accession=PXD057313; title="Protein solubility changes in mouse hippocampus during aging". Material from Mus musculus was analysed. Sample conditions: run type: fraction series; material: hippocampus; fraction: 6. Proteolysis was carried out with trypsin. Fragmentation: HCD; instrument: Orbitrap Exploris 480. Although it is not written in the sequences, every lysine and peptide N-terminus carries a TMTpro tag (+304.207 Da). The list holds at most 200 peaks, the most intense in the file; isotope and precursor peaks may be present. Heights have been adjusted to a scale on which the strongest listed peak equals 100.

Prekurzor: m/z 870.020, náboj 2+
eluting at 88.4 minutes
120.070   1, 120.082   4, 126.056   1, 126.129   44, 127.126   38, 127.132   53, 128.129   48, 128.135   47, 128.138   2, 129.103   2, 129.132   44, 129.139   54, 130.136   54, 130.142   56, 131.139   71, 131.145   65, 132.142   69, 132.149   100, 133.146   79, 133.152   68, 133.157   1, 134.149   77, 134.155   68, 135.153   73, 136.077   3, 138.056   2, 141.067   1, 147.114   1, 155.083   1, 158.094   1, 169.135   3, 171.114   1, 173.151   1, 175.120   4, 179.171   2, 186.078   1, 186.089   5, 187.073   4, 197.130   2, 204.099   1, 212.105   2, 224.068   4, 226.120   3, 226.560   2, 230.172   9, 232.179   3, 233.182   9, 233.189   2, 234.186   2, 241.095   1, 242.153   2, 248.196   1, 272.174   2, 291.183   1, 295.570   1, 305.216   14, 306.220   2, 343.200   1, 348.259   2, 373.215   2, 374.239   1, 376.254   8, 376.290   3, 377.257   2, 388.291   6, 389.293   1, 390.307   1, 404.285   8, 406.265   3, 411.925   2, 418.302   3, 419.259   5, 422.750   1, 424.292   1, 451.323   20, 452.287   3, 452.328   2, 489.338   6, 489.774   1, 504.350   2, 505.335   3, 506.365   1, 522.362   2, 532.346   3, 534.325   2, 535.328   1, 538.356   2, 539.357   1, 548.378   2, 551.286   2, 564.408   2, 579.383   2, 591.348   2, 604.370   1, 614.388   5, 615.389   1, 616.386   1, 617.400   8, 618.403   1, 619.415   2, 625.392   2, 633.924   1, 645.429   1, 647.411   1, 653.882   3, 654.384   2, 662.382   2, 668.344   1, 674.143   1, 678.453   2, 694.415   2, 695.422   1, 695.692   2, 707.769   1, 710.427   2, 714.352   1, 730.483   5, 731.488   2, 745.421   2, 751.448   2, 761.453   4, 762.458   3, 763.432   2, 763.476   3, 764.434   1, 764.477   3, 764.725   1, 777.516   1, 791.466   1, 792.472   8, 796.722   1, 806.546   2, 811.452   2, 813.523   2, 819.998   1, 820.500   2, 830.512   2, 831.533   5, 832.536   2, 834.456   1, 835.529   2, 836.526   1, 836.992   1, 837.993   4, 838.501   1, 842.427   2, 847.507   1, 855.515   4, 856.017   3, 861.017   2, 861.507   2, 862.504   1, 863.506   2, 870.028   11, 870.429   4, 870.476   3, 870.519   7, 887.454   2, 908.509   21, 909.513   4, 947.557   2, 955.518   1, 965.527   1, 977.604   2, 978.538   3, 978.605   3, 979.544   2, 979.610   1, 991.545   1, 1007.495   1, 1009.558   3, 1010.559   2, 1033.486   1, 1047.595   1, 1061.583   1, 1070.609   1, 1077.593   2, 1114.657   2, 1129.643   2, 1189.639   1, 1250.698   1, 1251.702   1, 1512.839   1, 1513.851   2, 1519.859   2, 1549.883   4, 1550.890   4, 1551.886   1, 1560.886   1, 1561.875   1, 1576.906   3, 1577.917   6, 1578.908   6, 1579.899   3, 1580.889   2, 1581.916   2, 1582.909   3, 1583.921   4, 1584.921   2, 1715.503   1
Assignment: AIQLTPGESSK - high
PTMs: only the fixed ones | Formula: C64[13C]14H133N15[15N]4O24 | Share of listed intensity explained: 78% | Bonds covered: 9 of 10 | Protein: Mitogen-activated protein kinase kinase kinase 9 (Map3k9, Q3U1V8) | Taxon: Mus musculus
Fragment assignments:
126.129: reporter ion
127.126: reporter ion
127.132: reporter ion
128.129: reporter ion
128.135: reporter ion
128.138: reporter ion
129.132: reporter ion
129.139: reporter ion
130.136: reporter ion
130.142: reporter ion
131.139: reporter ion
131.145: reporter ion
132.142: reporter ion
132.149: reporter ion
133.146: reporter ion
133.152: reporter ion
133.157: reporter ion
134.149: reporter ion
134.155: reporter ion
135.153: reporter ion
305.216: intact tag
306.220: intact tag 13C
343.200: int. QLT
348.259: a1
376.254: b1
377.257: b1 13C
451.323: y1
452.328: y1 13C
489.338: b2
538.356: y2
539.357: y2 13C
617.400: b3
618.403: b3 13C
625.392: y3
730.483: b4
731.488: b4 13C
811.452: y5
813.523: b5-H2O
831.533: b5
832.536: b5 13C
861.017: prec-H2O^2+
861.507: prec-NH3^2+
908.509: y6
909.513: y6 13C
991.545: y7-H2O
1009.558: y7
1010.559: y7 13C
1114.657: b8
1250.698: y9
1251.702: y9 13C